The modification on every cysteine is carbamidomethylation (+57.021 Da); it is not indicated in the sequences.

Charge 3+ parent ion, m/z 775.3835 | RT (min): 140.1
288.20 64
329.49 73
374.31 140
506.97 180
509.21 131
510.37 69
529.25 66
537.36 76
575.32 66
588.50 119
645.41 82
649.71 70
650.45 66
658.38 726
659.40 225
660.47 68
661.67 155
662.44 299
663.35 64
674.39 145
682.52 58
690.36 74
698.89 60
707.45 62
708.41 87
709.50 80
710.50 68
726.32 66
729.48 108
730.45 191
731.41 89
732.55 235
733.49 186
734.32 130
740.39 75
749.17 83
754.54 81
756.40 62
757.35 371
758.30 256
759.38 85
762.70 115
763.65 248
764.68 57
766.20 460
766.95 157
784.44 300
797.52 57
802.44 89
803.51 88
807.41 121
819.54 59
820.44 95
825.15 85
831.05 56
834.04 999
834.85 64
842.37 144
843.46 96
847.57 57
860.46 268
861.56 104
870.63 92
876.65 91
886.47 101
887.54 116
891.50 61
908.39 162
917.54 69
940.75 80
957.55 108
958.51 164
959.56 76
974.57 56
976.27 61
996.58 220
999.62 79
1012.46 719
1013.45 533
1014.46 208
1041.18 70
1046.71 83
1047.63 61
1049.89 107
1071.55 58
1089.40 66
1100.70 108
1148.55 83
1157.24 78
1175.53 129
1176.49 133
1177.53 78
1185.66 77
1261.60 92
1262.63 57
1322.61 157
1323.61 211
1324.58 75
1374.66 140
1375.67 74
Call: VGLEQFSVTFDSQEVPDITGR - fairly confident, 90%
Mods: none | Calculated mass: 2323.1332 Da | Intensity explained: 28% | Bonds covered: 6 of 20 | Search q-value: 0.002 | Neutral mass: 2323.129 Da | Order not fixed by the main ion series: V1-F6, S7-V8, F10-Q13, P16-R21
Annotation:
509.21  b5-18
658.38  y6
659.40  y6 13C
674.39  b6
682.52  y12^2+
740.39  y7-17
757.35  y7
784.44  b14^2+
834.04  b15^2+
842.37  b8-18
860.46  b8
861.56  b8 13C
886.47  y8
996.58  b18^2+ or y9-18

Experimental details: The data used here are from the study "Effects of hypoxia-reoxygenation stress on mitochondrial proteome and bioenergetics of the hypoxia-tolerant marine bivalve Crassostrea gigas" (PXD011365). In terms of species, the sample is from Magallana gigas. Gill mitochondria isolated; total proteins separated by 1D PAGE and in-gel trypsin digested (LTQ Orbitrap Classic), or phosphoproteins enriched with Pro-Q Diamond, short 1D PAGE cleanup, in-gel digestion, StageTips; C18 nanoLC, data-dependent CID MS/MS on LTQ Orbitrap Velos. Sample conditions: material: gill mitochondria; extract: phosphoprotein-enriched mitochondrial proteins. Peptides were generated by digestion with trypsin. The data were collected using CID fragmentation. Fragments were measured at unit resolution, so match them within 0.5 m/z.